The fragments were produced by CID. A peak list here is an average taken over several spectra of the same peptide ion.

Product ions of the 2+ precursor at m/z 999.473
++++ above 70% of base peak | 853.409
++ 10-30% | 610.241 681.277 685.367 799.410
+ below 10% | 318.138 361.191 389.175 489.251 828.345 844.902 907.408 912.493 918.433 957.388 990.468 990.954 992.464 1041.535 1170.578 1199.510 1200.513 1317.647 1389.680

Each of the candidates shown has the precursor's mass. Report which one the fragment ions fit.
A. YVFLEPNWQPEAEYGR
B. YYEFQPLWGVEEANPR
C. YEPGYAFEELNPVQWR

Result: C, YEPGYAFEELNPVQWR. Matching b and y ions: 0 for A, 2 for B and 14 for C.

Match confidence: 0.99
Marked peaks: {"318.138": "int(PGY)", "361.191": "y2", "389.175": "int(PGYA)", "489.251": "y3", "610.241": "b5", "681.277": "b6", "685.367": "y5", "799.410": "y6", "828.345": "b7", "844.902": "y14-NH3++", "853.409": "y14++", "912.493": "y7", "957.388": "b8", "990.954": "p-NH3++", "1041.535": "y8", "1170.578": "y9", "1199.510": "b10", "1200.513": "b10 13C", "1317.647": "y10"}